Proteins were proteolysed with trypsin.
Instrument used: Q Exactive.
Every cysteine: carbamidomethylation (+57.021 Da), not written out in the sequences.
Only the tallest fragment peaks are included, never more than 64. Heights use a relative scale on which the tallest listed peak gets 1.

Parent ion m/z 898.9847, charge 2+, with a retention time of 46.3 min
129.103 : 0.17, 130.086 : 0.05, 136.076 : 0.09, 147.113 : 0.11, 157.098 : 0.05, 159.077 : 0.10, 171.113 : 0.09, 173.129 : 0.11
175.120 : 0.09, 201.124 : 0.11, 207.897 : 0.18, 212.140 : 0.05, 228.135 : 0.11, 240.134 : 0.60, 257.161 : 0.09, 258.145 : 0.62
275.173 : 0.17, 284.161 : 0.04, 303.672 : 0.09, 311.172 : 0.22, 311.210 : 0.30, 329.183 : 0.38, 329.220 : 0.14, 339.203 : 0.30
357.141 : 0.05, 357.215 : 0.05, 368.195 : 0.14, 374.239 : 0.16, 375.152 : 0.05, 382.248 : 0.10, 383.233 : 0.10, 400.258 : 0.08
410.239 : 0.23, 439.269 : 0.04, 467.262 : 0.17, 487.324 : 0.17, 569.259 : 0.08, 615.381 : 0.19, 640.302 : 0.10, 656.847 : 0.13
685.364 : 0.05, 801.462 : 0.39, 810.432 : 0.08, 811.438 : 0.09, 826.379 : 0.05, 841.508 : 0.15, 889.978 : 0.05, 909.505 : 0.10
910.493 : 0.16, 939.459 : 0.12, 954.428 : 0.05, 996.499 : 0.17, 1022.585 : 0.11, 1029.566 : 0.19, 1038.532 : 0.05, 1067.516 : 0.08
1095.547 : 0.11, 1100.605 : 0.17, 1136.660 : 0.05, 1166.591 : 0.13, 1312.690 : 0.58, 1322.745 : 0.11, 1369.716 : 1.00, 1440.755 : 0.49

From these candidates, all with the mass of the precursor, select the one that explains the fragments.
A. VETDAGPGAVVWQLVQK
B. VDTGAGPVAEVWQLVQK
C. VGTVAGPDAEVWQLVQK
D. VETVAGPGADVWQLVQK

It is C, VGTVAGPDAEVWQLVQK. The number of matched b and y ions is 7 for A, 9 for B, 17 for C and 7 for D.

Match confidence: 99%
Ion assignments: 147.113 [y1], 275.173 [y2], 374.239 [y3], 487.324 [y4], 615.381 [y5], 801.462 [y6], 1029.566 [y8], 1100.605 [y9], 1312.690 [y11], 656.847 [y11 2+], 1369.716 [y12], 685.364 [y12 2+], 1440.755 [y13], 157.098 [b2], 258.145 [b3], 357.215 [b4], 996.499 [b11], 130.086 [y1-NH3], 257.161 [y2-H2O], 240.134 [b3-H2O], 339.203 [b4-H2O], 410.239 [b5-H2O], 467.262 [b6-H2O], 129.103 [a2], 329.220 [a4], 889.978 [p-H2O 2+], 159.077 [int(GT)], 171.113 [int(VA)], 173.129 [int(TV-CO)], 201.124 [int(TV)], 228.135 [int(VQ)], 329.183 [int(GTVA)]